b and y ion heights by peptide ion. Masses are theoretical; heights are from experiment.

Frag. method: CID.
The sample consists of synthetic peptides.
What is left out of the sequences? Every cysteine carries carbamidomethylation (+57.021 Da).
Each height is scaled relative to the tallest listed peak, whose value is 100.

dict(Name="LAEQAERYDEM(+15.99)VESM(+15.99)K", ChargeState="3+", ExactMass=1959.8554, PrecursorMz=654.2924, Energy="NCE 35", peak_list={
    185.128: (1, "b(2)"),
    294.148: (1, "y(2)"),
    305.149: (1, "y(5)^2+"),
    314.171: (4, "b(3)"),
    378.667: (3, "y(6)^2+"),
    381.180: (15, "y(3)"),
    399.709: (2, "b(7)^2+"),
    442.230: (6, "b(4)"),
    443.188: (4, "y(7)^2+"),
    481.241: (3, "b(8)^2+"),
    500.702: (3, "y(8)^2+"),
    510.223: (19, "y(4)"),
    513.267: (7, "b(5)"),
    538.754: (13, "b(9)^2+"),
    582.233: (5, "y(9)^2+"),
    603.275: (12, "b(10)^2+"),
    609.291: (16, "y(5)"),
    642.309: (8, "b(6)"),
    660.284: (3, "y(10)^2+"),
    676.793: (26, "b(11)^2+"),
    724.805: (38, "y(11)^2+"),
    726.327: (14, "b(12)^2+"),
    756.327: (12, "y(6)"),
    760.324: (44, "y(12)^2+"),
    790.849: (20, "b(13)^2+"),
    798.410: (4, "b(7)"),
    824.353: (47, "y(13)^2+"),
    834.365: (4, "b(14)^2+"),
    885.369: (10, "y(7)"),
    888.874: (100, "y(14)^2+"),
    907.882: (2, "b(15)^2+"),
    924.393: (32, "y(15)^2+"),
    961.474: (4, "b(8)"),
    1000.396: (3, "y(8)"),
    1076.501: (5, "b(9)"),
    1163.459: (1, "y(9)"),
    1205.543: (2, "b(10)"),
    1352.579: (1, "b(11)"),
    1451.647: (1, "b(12)")
})

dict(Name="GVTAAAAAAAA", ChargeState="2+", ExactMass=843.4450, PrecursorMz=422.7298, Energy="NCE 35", peak_list={
    157.097: (10, "b(2)"),
    161.092: (17, "y(2)"),
    232.129: (6, "y(3)"),
    258.145: (14, "b(3)"),
    303.166: (35, "y(4)"),
    329.182: (28, "b(4)"),
    374.203: (64, "y(5)"),
    400.219: (100, "b(5)"),
    445.241: (59, "y(6)"),
    471.256: (74, "b(6)"),
    516.278: (14, "y(7)"),
    542.293: (48, "b(7)"),
    587.315: (19, "y(8)"),
    613.330: (12, "b(8)"),
    684.367: (25, "b(9)"),
    688.362: (3, "y(9)"),
    755.405: (35, "b(10)")
})

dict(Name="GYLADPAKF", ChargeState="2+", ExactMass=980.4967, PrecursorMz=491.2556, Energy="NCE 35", peak_list={
    166.086: (30, "y(1)"),
    221.092: (39, "b(2)"),
    289.153: (15, "y(5)^2+"),
    294.181: (8, "y(2)"),
    334.176: (57, "b(3)"),
    365.218: (1, "y(3)"),
    381.213: (33, "y(7)^2+"),
    405.213: (30, "b(4)"),
    408.716: (6, "b(8)^2+"),
    462.271: (51, "y(4)"),
    520.240: (25, "b(5)"),
    577.298: (51, "y(5)"),
    617.293: (1, "b(6)"),
    648.335: (100, "y(6)"),
    688.330: (34, "b(7)"),
    761.419: (64, "y(7)"),
    816.425: (66, "b(8)")
})

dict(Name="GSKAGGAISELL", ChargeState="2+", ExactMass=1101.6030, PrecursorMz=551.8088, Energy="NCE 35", peak_list={
    229.622: (1, "b(6)^2+"),
    245.186: (31, "y(2)"),
    273.156: (8, "b(3)"),
    321.682: (1, "b(8)^2+"),
    344.193: (7, "b(4)"),
    365.198: (1, "b(9)^2+"),
    374.229: (4, "y(3)"),
    401.214: (9, "b(5)"),
    429.719: (16, "b(10)^2+"),
    458.236: (7, "b(6)"),
    461.261: (41, "y(4)"),
    479.782: (5, "y(10)^2+"),
    486.261: (100, "b(11)^2+"),
    523.298: (17, "y(11)^2+"),
    529.273: (26, "b(7)"),
    574.345: (12, "y(5)"),
    642.357: (84, "b(8)"),
    645.382: (3, "y(6)"),
    702.403: (6, "y(7)"),
    729.389: (14, "b(9)"),
    759.425: (7, "y(8)"),
    830.462: (16, "y(9)"),
    858.432: (80, "b(10)"),
    958.557: (3, "y(10)"),
    971.516: (39, "b(11)"),
    1045.589: (1, "y(11)")
})

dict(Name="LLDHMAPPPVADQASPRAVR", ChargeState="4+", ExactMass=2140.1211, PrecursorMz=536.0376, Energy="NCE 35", peak_list={
    173.116: (1, "y(3)^2+"),
    175.119: (1, "y(1)"),
    200.131: (1, "y(5)^3+"),
    227.175: (1, "b(2)"),
    229.142: (1, "y(6)^3+"),
    240.134: (1, "b(4)^2+"),
    251.166: (1, "y(4)^2+"),
    274.187: (1, "y(2)"),
    299.693: (1, "y(5)^2+"),
    333.849: (1, "y(9)^3+"),
    341.173: (2, "b(6)^2+"),
    342.202: (1, "b(3)"),
    343.209: (2, "y(6)^2+"),
    345.224: (1, "y(3)"),
    357.528: (1, "y(10)^3+"),
    378.727: (2, "y(7)^2+"),
    389.699: (42, "b(7)^2+"),
    390.551: (5, "y(11)^3+"),
    422.902: (5, "y(12)^3+"),
    438.226: (35, "b(8)^2+"),
    442.757: (16, "y(8)^2+"),
    455.253: (14, "y(13)^3+"),
    479.261: (2, "b(4)"),
    486.752: (13, "b(9)^2+"),
    500.270: (12, "y(9)^2+"),
    501.326: (4, "y(4)"),
    511.283: (1, "y(15)^3+"),
    571.805: (3, "b(11)^2+"),
    585.323: (18, "y(11)^2+"),
    598.378: (1, "y(5)"),
    599.642: (1, "b(17)^3+"),
    610.302: (1, "b(5)"),
    623.321: (1, "b(18)^3+"),
    629.318: (1, "b(12)^2+"),
    633.849: (100, "y(12)^2+"),
    638.992: (4, "y(18)^3+"),
    656.344: (1, "b(19)^3+"),
    681.339: (23, "b(6)"),
    682.376: (32, "y(13)^2+"),
    685.410: (1, "y(6)"),
    693.348: (2, "b(13)^2+"),
    728.866: (1, "b(14)^2+"),
    730.902: (3, "y(14)^2+"),
    756.448: (1, "y(7)"),
    766.421: (1, "y(15)^2+"),
    772.382: (1, "b(15)^2+"),
    778.392: (6, "b(7)"),
    831.941: (1, "y(16)^2+"),
    875.444: (1, "b(8)"),
    884.506: (1, "y(8)"),
    900.470: (1, "y(17)^2+"),
    934.478: (1, "b(18)^2+"),
    957.984: (1, "y(18)^2+"),
    972.497: (1, "b(9)"),
    999.533: (1, "y(9)"),
    1071.566: (1, "b(10)"),
    1142.603: (1, "b(11)")
})

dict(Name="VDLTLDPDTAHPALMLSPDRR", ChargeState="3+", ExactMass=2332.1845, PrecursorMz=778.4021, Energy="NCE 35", peak_list={
    223.627: (1, "y(3)^2+"),
    272.154: (1, "y(4)^2+"),
    315.670: (1, "y(5)^2+"),
    328.187: (2, "b(3)"),
    331.220: (2, "y(2)"),
    372.212: (1, "y(6)^2+"),
    429.234: (4, "b(4)"),
    437.732: (1, "y(7)^2+"),
    446.247: (1, "y(3)"),
    494.274: (1, "y(8)^2+"),
    542.318: (6, "b(5)"),
    543.300: (2, "y(4)"),
    578.319: (2, "y(10)^2+"),
    630.332: (1, "y(5)"),
    646.848: (2, "y(11)^2+"),
    657.345: (11, "b(6)"),
    682.367: (1, "y(12)^2+"),
    730.375: (1, "b(14)^2+"),
    732.891: (5, "y(13)^2+"),
    743.416: (2, "y(6)"),
    754.398: (2, "b(7)"),
    790.404: (2, "y(14)^2+"),
    838.930: (100, "y(15)^2+"),
    852.437: (1, "b(16)^2+"),
    869.425: (2, "b(8)"),
    874.456: (1, "y(7)"),
    895.953: (1, "b(17)^2+"),
    896.444: (67, "y(16)^2+"),
    944.480: (1, "b(18)^2+"),
    952.986: (31, "y(17)^2+"),
    970.473: (1, "b(9)"),
    987.540: (1, "y(8)"),
    1001.993: (1, "b(19)^2+"),
    1003.510: (17, "y(18)^2+"),
    1041.510: (1, "b(10)"),
    1058.578: (1, "y(9)"),
    1117.565: (1, "y(20)^2+"),
    1155.630: (1, "y(10)"),
    1178.569: (1, "b(11)"),
    1275.622: (1, "b(12)"),
    1292.689: (1, "y(11)"),
    1346.659: (1, "b(13)"),
    1363.726: (1, "y(12)"),
    1459.743: (1, "b(14)"),
    1590.783: (1, "b(15)"),
    1676.854: (1, "y(15)")
})

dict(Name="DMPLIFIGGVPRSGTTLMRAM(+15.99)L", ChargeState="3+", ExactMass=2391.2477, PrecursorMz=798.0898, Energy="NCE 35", peak_list={
    247.075: (1, "b(2)"),
    279.137: (1, "y(2)"),
    319.162: (1, "y(5)^2+"),
    344.127: (2, "b(3)"),
    350.174: (1, "y(3)"),
    426.228: (2, "y(7)^2+"),
    457.212: (7, "b(4)"),
    505.262: (1, "y(9)^2+"),
    506.276: (2, "y(4)"),
    570.296: (16, "b(5)"),
    637.316: (9, "y(5)"),
    675.355: (74, "y(12)^2+"),
    692.376: (1, "b(13)^2+"),
    717.364: (16, "b(6)"),
    720.887: (3, "b(14)^2+"),
    724.889: (19, "y(13)^2+"),
    750.400: (5, "y(6)"),
    753.400: (53, "y(14)^2+"),
    771.411: (4, "b(15)^2+"),
    781.911: (81, "y(15)^2+"),
    821.935: (3, "b(16)^2+"),
    830.448: (15, "b(7)"),
    838.453: (24, "y(16)^2+"),
    851.448: (3, "y(7)"),
    878.477: (8, "b(17)^2+"),
    887.470: (13, "b(8)"),
    911.987: (100, "y(17)^2+"),
    943.997: (4, "b(18)^2+"),
    944.491: (7, "b(9)"),
    952.495: (4, "y(8)"),
    968.529: (26, "y(18)^2+"),
    1009.517: (3, "y(9)"),
    1022.048: (2, "b(19)^2+"),
    1025.071: (6, "y(19)^2+"),
    1043.559: (22, "b(10)"),
    1057.566: (7, "b(20)^2+"),
    1073.597: (54, "y(20)^2+"),
    1096.549: (2, "y(10)"),
    1131.084: (6, "b(21)^2+"),
    1140.612: (4, "b(11)"),
    1252.650: (1, "y(11)"),
    1296.713: (1, "b(12)"),
    1349.703: (1, "y(12)"),
    1383.745: (1, "b(13)"),
    1440.767: (1, "b(14)"),
    1448.771: (1, "y(13)"),
    1541.814: (1, "b(15)")
})

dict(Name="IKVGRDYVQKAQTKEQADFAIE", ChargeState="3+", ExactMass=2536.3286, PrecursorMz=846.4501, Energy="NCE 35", peak_list={
    242.186: (1, "b(2)"),
    261.145: (2, "y(2)"),
    332.182: (3, "y(3)"),
    335.206: (1, "b(6)^2+"),
    341.255: (1, "b(3)"),
    398.276: (1, "b(4)"),
    466.272: (1, "b(8)^2+"),
    479.250: (3, "y(4)"),
    530.301: (4, "b(9)^2+"),
    554.377: (1, "b(5)"),
    576.283: (1, "y(10)^2+"),
    594.277: (11, "y(5)"),
    594.348: (11, "b(10)^2+"),
    629.867: (10, "b(11)^2+"),
    640.312: (1, "y(11)^2+"),
    665.314: (2, "y(6)"),
    669.404: (7, "b(6)"),
    675.830: (2, "y(12)^2+"),
    693.896: (18, "b(12)^2+"),
    739.878: (4, "y(13)^2+"),
    744.420: (21, "b(13)^2+"),
    793.373: (3, "y(7)"),
    808.468: (14, "b(14)^2+"),
    832.468: (1, "b(7)"),
    853.441: (1, "y(15)^2+"),
    872.989: (14, "b(15)^2+"),
    922.415: (2, "y(8)"),
    931.536: (5, "b(8)"),
    934.973: (6, "y(16)^2+"),
    937.018: (22, "b(16)^2+"),
    972.537: (24, "b(17)^2+"),
    992.487: (2, "y(17)^2+"),
    1030.050: (42, "b(18)^2+"),
    1050.510: (2, "y(9)"),
    1059.595: (6, "b(9)"),
    1070.537: (1, "y(18)^2+"),
    1099.048: (2, "y(19)^2+"),
    1103.584: (32, "b(19)^2+"),
    1139.103: (100, "b(20)^2+"),
    1148.582: (6, "y(20)^2+"),
    1151.558: (3, "y(10)"),
    1187.690: (4, "b(10)"),
    1195.645: (31, "b(21)^2+"),
    1212.630: (1, "y(21)^2+"),
    1258.727: (1, "b(11)"),
    1279.616: (2, "y(11)"),
    1350.654: (3, "y(12)"),
    1386.785: (1, "b(12)")
})

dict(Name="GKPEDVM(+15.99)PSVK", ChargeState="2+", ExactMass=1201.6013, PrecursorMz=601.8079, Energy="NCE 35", peak_list={
    186.124: (4, "b(2)"),
    246.181: (1, "y(2)"),
    283.176: (1, "b(3)"),
    333.213: (1, "y(3)"),
    387.179: (1, "b(7)^2+"),
    396.202: (1, "y(7)^2+"),
    412.219: (1, "b(4)"),
    430.266: (5, "y(4)"),
    435.705: (1, "b(8)^2+"),
    460.723: (1, "y(8)^2+"),
    479.221: (1, "b(9)^2+"),
    509.250: (100, "y(9)^2+"),
    527.246: (3, "b(5)"),
    573.297: (1, "y(10)^2+"),
    577.301: (2, "y(5)"),
    626.314: (1, "b(6)"),
    676.370: (5, "y(6)"),
    773.350: (2, "b(7)"),
    791.397: (6, "y(7)"),
    870.403: (1, "b(8)"),
    920.439: (3, "y(8)"),
    957.435: (1, "b(9)"),
    1017.492: (41, "y(9)"),
    1056.503: (1, "b(10)")
})

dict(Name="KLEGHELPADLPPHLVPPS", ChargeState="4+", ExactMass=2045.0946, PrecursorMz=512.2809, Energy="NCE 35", peak_list={
    186.118: (1, "b(3)^2+"),
    189.108: (1, "b(5)^3+"),
    203.103: (2, "y(2)"),
    232.122: (1, "b(6)^3+"),
    242.186: (1, "b(2)"),
    269.817: (1, "b(7)^3+"),
    283.158: (3, "b(5)^2+"),
    300.155: (12, "y(3)"),
    302.168: (1, "b(8)^3+"),
    325.187: (1, "y(6)^2+"),
    347.680: (2, "b(6)^2+"),
    364.189: (1, "b(10)^3+"),
    371.229: (1, "b(3)"),
    373.713: (1, "y(7)^2+"),
    399.224: (2, "y(4)"),
    404.222: (18, "b(7)^2+"),
    422.240: (1, "y(8)^2+"),
    428.250: (1, "b(4)"),
    434.235: (1, "b(12)^3+"),
    452.748: (2, "b(8)^2+"),
    466.586: (2, "b(13)^3+"),
    478.782: (5, "y(9)^2+"),
    488.267: (4, "b(9)^2+"),
    512.272: (1, "b(14)^3+"),
    512.308: (1, "y(5)"),
    540.291: (1, "y(15)^3+"),
    545.780: (18, "b(10)^2+"),
    549.967: (11, "b(15)^3+"),
    559.298: (1, "y(16)^3+"),
    565.309: (2, "b(5)"),
    571.814: (1, "y(11)^2+"),
    582.989: (100, "b(16)^3+"),
    602.312: (4, "y(17)^3+"),
    602.322: (4, "b(11)^2+"),
    615.340: (12, "b(17)^3+"),
    620.340: (1, "y(12)^2+"),
    640.007: (2, "y(18)^3+"),
    647.691: (69, "b(18)^3+"),
    694.352: (3, "b(6)"),
    699.375: (2, "b(13)^2+"),
    741.404: (1, "y(14)^2+"),
    746.420: (1, "y(7)"),
    807.436: (6, "b(7)"),
    809.933: (2, "y(15)^2+"),
    824.446: (1, "b(15)^2+"),
    838.444: (1, "y(16)^2+"),
    843.472: (1, "y(8)"),
    873.981: (1, "b(16)^2+"),
    904.489: (1, "b(8)"),
    922.507: (1, "b(17)^2+"),
    975.526: (1, "b(9)"),
    1071.583: (1, "y(10)"),
    1090.553: (1, "b(10)"),
    1203.637: (1, "b(11)")
})

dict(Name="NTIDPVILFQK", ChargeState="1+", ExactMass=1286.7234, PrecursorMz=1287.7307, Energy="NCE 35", peak_list={
    422.240: (4, "y(3)"),
    444.209: (1, "b(4)"),
    535.324: (15, "y(4)"),
    541.262: (1, "b(5)"),
    640.330: (2, "b(6)"),
    648.408: (14, "y(5)"),
    747.476: (1, "y(6)"),
    753.414: (6, "b(7)"),
    844.529: (100, "y(7)"),
    866.498: (9, "b(8)"),
    959.556: (10, "y(8)"),
    1013.567: (9, "b(9)"),
    1072.640: (4, "y(9)"),
    1141.625: (6, "b(10)"),
    1173.688: (2, "y(10)")
})

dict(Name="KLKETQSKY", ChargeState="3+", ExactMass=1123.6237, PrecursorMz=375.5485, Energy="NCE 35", peak_list={
    182.081: (5, "y(1)"),
    199.108: (1, "y(3)^2+"),
    242.186: (1, "b(2)"),
    250.166: (1, "b(4)^2+"),
    263.137: (1, "y(4)^2+"),
    310.176: (1, "y(2)"),
    313.661: (2, "y(5)^2+"),
    370.281: (100, "b(3)"),
    397.208: (2, "y(3)"),
    408.235: (3, "b(7)^2+"),
    442.230: (3, "y(7)^2+"),
    472.282: (25, "b(8)^2+"),
    498.772: (11, "y(8)^2+"),
    499.324: (7, "b(4)"),
    525.267: (1, "y(4)"),
    600.372: (1, "b(5)"),
    626.314: (1, "y(5)"),
    728.430: (1, "b(6)"),
    755.357: (1, "y(6)"),
    815.462: (1, "b(7)")
})